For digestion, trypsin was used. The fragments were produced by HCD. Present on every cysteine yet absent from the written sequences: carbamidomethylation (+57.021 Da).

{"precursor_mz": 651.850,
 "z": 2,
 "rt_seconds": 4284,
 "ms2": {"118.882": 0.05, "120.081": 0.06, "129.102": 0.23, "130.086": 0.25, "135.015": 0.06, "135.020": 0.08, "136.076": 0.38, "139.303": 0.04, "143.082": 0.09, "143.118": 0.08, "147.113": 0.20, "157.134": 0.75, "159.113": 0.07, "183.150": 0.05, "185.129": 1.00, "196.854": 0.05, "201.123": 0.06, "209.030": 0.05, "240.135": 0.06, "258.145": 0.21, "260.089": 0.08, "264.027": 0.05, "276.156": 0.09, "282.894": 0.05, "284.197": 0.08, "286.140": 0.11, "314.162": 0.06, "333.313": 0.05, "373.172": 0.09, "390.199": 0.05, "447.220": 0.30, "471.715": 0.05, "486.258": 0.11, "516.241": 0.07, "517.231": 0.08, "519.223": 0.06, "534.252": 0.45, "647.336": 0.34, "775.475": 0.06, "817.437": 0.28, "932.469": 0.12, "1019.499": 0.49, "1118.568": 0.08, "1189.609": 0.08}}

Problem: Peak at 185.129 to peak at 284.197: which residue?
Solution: The gap comes to 99.068. The residue that fits is valine (V), residue mass 99.068.

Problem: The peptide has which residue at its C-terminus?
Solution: Lysine, i.e. K.

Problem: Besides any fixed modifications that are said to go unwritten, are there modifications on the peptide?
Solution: The answer is no.

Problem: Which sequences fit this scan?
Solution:
  LAVSDGLLSGNEK	99%

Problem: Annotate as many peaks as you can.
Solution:
ion	m/z
y1-H2O	129.10
y1-NH3	130.09
y1	147.11
a2	157.13
b2	185.13
int LS	201.12
y2-H2O	258.15
int SDG	260.09
y2	276.16
b3	284.20
int DGL	286.14
y3-NH3	373.17
y3	390.20
y4	447.22
b5	486.26
y5-H2O	516.24
y5-NH3	517.23
y5	534.25
y6	647.34
y8	817.44
y9	932.47
y10	1019.50
y11	1118.57
y12	1189.61

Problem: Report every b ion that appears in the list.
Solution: b2, b3 and b5.